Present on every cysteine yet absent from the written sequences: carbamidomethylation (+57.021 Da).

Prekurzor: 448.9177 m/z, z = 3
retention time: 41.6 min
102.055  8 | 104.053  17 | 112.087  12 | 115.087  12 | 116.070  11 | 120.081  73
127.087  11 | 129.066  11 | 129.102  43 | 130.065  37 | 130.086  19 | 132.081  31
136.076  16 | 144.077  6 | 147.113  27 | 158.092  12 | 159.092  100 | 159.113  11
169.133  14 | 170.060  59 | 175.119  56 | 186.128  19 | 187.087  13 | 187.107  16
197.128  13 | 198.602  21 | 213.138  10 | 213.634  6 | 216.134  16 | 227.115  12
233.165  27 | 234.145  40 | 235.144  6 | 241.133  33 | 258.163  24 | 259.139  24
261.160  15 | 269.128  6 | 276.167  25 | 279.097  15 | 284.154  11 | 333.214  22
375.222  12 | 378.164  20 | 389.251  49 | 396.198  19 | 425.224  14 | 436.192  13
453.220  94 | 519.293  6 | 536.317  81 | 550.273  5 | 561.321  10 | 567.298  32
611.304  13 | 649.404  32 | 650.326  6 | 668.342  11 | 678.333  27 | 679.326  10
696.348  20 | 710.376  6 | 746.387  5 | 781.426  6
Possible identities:
1) EQRGPQIFLTR | firm
Monoisotopic mass: 1343.7310 Da; Error: +0.2 ppm; Backbone bonds with an ion: 5 of 10; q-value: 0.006; Observed mass: 1343.731 Da
Marked peaks: a1 102.055, imm R-NH3 112.087, imm F 120.081, y1-NH3 158.092, y1 175.119, b3-H2O++ 198.602, b4-H2O++ 227.115, y2-NH3 259.139, y2 276.167, y3 389.251, b3-H2O 396.198, b4-H2O 453.220, y4-NH3 519.293, y4 536.317, b5-H2O 550.273, y5 649.404, b6-H2O 678.333, b6 696.348

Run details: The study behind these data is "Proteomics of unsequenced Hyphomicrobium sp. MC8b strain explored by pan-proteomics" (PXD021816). Sample origin: Hyphomicrobium sp. MC8b. Sample conditions: strain: MC8b; material: cells; medium: mineral minimal medium; time: exponential phase; genome: PRJEB40967. Cleaved with trypsin. The mass spectrometer used for acquisition was Q Exactive HF.